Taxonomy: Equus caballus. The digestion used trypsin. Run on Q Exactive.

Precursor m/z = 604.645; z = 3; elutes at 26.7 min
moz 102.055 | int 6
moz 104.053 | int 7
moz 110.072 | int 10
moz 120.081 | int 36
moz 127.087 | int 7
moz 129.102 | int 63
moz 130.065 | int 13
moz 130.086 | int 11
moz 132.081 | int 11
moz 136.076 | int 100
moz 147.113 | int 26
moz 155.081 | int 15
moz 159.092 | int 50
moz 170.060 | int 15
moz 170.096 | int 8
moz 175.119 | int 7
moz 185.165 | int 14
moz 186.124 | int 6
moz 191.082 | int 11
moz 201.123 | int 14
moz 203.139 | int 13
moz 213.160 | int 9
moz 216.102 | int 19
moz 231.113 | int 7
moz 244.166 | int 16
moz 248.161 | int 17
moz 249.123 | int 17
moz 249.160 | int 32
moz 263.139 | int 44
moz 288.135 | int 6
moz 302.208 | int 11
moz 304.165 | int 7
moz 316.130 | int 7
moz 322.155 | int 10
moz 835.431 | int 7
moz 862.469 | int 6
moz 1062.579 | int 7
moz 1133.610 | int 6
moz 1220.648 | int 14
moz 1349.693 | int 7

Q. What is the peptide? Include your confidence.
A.
1. IYWESASLLRSEETK (firm)

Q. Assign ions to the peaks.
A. 136.076 [Y immonium], 129.102 [y1-H2O], 159.092 [W immonium], 249.160 [a2], 147.113 [y1], 248.161 [y2], 1220.648 [y11], 201.123 [int. SL], 130.086 [y1-NH3], 1062.579 [y9], 316.130 [int. WE], 1349.693 [y12], 862.469 [y7], 102.055 [E immonium], 288.135 [y5-H2O++], 1133.610 [y10]